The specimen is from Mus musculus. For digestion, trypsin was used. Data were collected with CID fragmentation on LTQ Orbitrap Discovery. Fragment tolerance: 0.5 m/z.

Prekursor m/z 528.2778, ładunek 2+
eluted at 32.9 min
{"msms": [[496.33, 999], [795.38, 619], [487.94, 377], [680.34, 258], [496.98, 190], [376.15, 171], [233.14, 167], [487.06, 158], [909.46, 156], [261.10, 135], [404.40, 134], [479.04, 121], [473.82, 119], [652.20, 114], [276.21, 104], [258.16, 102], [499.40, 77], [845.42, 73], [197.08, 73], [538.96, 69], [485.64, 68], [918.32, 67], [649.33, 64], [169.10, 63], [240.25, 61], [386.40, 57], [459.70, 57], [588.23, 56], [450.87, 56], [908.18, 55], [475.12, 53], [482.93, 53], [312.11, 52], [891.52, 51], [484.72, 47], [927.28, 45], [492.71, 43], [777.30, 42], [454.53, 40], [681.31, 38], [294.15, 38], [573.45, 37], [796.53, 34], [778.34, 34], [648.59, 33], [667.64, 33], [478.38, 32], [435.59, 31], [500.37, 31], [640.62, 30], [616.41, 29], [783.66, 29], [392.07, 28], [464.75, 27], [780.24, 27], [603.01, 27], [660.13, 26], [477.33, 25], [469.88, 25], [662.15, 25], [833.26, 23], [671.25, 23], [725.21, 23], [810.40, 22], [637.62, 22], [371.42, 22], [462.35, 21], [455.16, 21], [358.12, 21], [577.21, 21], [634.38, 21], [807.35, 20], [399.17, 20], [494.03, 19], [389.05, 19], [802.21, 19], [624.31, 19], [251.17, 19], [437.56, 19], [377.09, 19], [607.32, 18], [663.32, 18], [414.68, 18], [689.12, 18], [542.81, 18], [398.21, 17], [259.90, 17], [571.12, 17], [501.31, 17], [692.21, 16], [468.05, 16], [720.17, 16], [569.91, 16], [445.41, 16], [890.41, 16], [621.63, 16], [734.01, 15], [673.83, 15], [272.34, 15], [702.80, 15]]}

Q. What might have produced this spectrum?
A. M[Oxidation]LDYLKEK, confident

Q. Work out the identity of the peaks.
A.
- a2, 233.14
- y2-18, 258.16
- b2, 261.10
- y2, 276.21
- b3-18, 358.12
- b3, 376.15
- b3 isotope, 377.09
- y3, 404.40
- b5, 652.20
- y5, 680.34
- y5 isotope, 681.31
- y6, 795.38
- y6 isotope, 796.53
- b7, 909.46

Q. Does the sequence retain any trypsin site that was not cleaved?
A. The count is 1, after K6.